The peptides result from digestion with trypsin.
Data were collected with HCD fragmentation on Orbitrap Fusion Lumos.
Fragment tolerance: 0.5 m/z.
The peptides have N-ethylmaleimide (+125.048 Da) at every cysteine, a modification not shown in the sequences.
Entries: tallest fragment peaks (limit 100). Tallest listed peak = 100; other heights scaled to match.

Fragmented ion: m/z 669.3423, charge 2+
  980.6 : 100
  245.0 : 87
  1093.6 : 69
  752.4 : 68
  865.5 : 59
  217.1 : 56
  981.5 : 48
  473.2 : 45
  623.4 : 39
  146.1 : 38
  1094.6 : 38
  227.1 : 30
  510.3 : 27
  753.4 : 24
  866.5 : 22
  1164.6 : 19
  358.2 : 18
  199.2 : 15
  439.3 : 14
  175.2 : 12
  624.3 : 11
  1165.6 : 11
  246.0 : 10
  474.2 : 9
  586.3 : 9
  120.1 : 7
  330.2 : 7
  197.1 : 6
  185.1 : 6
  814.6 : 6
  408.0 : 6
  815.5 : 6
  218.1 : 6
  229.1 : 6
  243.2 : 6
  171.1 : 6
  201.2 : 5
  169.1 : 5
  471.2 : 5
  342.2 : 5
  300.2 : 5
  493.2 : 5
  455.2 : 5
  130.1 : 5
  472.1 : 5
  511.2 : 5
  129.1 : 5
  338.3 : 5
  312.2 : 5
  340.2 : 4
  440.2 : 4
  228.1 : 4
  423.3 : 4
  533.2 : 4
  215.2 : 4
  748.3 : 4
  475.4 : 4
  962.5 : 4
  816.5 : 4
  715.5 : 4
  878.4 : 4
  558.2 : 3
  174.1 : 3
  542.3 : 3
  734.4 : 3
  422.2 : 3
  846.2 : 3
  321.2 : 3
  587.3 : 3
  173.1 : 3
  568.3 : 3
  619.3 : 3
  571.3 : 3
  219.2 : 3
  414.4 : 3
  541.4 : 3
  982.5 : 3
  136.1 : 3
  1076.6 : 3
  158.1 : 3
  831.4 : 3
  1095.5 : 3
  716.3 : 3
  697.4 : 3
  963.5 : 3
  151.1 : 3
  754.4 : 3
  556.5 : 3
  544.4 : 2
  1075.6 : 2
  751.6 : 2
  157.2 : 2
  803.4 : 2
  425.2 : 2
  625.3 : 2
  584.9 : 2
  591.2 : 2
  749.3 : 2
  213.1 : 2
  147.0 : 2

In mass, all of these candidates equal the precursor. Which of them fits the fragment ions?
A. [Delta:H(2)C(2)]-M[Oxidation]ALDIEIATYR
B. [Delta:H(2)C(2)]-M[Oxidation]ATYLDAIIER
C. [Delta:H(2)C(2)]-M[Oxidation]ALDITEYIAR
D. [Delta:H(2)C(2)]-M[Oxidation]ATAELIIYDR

Choose A, [Delta:H(2)C(2)]-M[Oxidation]ALDIEIATYR. Counting the matched b and y ions gives 17 for A, 7 for B, 13 for C and 6 for D.

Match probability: 0.85
Fragment ions: 175.2 -> y1, 338.3 -> y2, 439.3 -> y3, 510.3 -> y4, 623.4 -> y5, 752.4 -> y6, 865.5 -> y7, 980.6 -> y8, 1093.6 -> y9, 1164.6 -> y10, 174.1 -> b1, 245.0 -> b2, 358.2 -> b3, 473.2 -> b4, 586.3 -> b5, 715.5 -> b6, 157.2 -> y1-18, 158.1 -> y1-17, 321.2 -> y2-17, 422.2 -> y3-17, 734.4 -> y6-18, 962.5 -> y8-18, 1075.6 -> y9-18, 1076.6 -> y9-17, 227.1 -> b2-18, 340.2 -> b3-18, 455.2 -> b4-18, 568.3 -> b5-18, 697.4 -> b6-18, 146.1 -> a1, 217.1 -> a2, 330.2 -> a3, 136.1 -> Y immonium, 440.2 -> y3 isotope, 474.2 -> b4 isotope, 511.2 -> y4 isotope, 587.3 -> b5 isotope, 624.3 -> y5 isotope, 753.4 -> y6 isotope, 866.5 -> y7 isotope, 981.5 -> y8 isotope, 1094.6 -> y9 isotope, 1165.6 -> y10 isotope